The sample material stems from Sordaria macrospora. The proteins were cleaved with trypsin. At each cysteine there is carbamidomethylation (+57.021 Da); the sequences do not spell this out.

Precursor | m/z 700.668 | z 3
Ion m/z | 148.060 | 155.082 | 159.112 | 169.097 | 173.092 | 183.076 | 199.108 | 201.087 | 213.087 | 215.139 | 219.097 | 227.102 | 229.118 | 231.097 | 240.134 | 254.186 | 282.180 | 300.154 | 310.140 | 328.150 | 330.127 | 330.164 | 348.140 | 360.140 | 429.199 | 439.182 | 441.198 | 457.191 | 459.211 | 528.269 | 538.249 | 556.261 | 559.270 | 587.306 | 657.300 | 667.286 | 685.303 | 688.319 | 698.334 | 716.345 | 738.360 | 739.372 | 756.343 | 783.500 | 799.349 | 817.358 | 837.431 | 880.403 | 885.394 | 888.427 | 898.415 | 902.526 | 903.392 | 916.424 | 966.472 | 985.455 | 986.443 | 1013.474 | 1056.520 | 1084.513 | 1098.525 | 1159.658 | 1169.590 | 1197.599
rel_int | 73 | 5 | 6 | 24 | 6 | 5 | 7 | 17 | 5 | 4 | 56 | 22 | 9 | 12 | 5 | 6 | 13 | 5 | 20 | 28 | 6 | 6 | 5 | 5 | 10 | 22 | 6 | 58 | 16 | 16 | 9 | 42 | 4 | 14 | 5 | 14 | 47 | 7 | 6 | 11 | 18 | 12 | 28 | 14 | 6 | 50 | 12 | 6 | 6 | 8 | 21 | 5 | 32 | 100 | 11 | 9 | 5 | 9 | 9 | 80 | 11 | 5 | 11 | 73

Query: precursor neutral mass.
The m/z less the proton mass (1.00728), all multiplied by 3, is 2098.982 Da.

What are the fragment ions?
y1 +E 148.060
y2 +A 219.097
y3 +E 348.140
y8 903.392
b2 +AE 201.087
b3 +E 330.127
b5 +KT 559.270
b6 +E 688.319
b7 +E 817.358
b8 +V 916.424
b9 +P 1013.474
b10 +A 1084.513
b11 +I 1197.599
y4-18 429.199
b2-18 183.076
b4-17 441.198
b7-18 799.349
b8-18 898.415
a2 173.092
a8 888.427
a10 1056.520
internal-PA 169.097
internal-PE-28 199.108
internal-TE-18 213.087
internal-PE 227.102
internal-EV 229.118
internal-TE 231.097
internal-PAI 282.180
internal-VEA 300.154
internal-PET-18 310.140
internal-PET 328.150
internal-TEV 330.164
internal-TEE 360.140
internal-PETE 457.191
internal-TEEV 459.211
internal-PETEV 556.261
internal-PETEVE 685.303

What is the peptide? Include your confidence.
{"AEEKTEEVPAIPETEVEAE": 0.99}

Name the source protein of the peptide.
PH domain-containing protein (SMACR_00211, A0A8S9A1B3), residues 473 to 491.

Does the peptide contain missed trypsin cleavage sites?
1 skipped, after K4.

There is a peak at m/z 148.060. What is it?
m/z 148.060 corresponds to y1, i.e. the last residue (E), charge 1+.

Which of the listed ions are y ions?
y1, y2, y3 and y8.